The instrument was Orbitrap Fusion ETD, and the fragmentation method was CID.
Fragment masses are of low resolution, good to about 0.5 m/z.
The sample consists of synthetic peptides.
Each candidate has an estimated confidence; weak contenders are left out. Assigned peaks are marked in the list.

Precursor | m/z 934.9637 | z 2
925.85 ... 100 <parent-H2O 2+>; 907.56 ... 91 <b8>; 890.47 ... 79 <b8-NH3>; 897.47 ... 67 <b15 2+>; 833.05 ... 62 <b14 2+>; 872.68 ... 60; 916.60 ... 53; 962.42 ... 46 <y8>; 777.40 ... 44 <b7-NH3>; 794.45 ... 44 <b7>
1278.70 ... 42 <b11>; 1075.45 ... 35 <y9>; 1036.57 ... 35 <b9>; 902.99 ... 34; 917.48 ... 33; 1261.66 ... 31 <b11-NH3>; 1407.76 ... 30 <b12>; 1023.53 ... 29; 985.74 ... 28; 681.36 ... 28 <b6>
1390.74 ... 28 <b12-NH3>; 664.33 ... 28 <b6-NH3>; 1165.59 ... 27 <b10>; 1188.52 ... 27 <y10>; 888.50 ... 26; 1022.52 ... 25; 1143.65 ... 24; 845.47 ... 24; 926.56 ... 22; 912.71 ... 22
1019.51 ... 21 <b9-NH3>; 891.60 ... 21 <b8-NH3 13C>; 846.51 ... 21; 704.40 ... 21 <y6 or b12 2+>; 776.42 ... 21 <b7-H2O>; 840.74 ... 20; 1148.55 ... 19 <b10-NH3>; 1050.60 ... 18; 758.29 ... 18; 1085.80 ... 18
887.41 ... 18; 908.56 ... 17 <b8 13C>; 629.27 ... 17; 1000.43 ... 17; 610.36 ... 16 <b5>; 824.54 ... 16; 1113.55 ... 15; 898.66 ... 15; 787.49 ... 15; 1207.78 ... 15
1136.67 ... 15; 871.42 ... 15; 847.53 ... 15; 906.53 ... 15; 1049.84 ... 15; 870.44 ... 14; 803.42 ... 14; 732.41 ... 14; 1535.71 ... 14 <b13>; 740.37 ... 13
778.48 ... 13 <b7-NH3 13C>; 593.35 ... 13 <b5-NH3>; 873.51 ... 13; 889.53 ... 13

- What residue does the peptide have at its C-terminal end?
  G = glycine.

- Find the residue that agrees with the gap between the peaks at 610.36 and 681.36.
  The step is 71.00; alanine (A) has residue mass 71.04 and matches it.

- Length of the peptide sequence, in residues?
  It contains 16 residues.

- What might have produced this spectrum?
  QRDPLALIEELEQEEG 0.99

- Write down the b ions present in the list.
  b5, b6, b7, b8, b9, b10, b11, b12, b13, b14 and b15.